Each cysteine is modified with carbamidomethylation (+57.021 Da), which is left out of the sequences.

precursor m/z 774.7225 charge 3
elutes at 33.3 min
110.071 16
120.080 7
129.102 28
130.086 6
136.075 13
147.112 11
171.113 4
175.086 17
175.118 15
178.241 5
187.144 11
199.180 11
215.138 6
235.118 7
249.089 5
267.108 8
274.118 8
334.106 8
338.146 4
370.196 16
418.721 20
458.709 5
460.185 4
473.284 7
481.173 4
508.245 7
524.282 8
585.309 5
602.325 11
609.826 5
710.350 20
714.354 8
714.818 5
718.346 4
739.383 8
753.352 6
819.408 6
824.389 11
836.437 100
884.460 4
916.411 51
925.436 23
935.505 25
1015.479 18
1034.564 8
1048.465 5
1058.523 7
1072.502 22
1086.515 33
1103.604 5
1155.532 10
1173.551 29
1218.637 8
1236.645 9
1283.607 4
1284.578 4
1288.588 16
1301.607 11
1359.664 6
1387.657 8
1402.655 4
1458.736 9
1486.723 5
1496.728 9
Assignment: RNNLSESDVAW(+15.99)VVPHEANLR
Match confidence: 0.90
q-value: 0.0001
Source protein: Beta-ketoacyl-[acyl-carrier-protein] synthase III (fabH, A0A2A6EH02)
Protein positions: 243-262
Taxon: Prevotella intermedia
Neutral mass: 2321.146 Da
Order not fixed by the main ion series: R1-S5, S7-D8, A17-L19
Interpreted peaks:
110.071 16 imm. H
120.080 7 unknown
129.102 28 unknown
130.086 6 unknown
136.075 13 unknown
147.112 11 unknown
171.113 4 int(VA)
175.086 17 unknown
175.118 15 y1
178.241 5 unknown
187.144 11 unknown
199.180 11 unknown
215.138 6 unknown
235.118 7 int(PH)
249.089 5 unknown
267.108 8 int(HE)
274.118 8 int(AW(+15.99))
334.106 8 unknown
338.146 4 int(HEA)
370.196 16 y6++
418.721 20 y7++
458.709 5 b8++
460.185 4 unknown
473.284 7 y4
481.173 4 unknown
508.245 7 b9++
524.282 8 unknown
585.309 5 b5
602.325 11 y5
609.826 5 y10-H2O++
710.350 20 unknown
714.354 8 b6
714.818 5 unknown
718.346 4 unknown
739.383 8 y6
753.352 6 unknown
819.408 6 y7-NH3
824.389 11 unknown
836.437 100 y7
884.460 4 unknown
916.411 51 b8
925.436 23 b16++
935.505 25 y8
1015.479 18 b9
1034.564 8 y9
1048.465 5 unknown
1058.523 7 a10
1072.502 22 unknown
1086.515 33 b10
1103.604 5 unknown
1155.532 10 unknown
1173.551 29 unknown
1218.637 8 y10-H2O
1236.645 9 y10
1283.607 4 unknown
1284.578 4 unknown
1288.588 16 b11
1301.607 11 unknown
1359.664 6 a12
1387.657 8 b12
1402.655 4 unknown
1458.736 9 a13
1486.723 5 b13
1496.728 9 unknown

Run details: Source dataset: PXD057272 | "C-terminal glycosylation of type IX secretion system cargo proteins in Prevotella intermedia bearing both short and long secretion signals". The specimen is from Prevotella intermedia ATCC 25611 = DSM 20706. Proteins were digested with trypsin. Run on Orbitrap Fusion Lumos.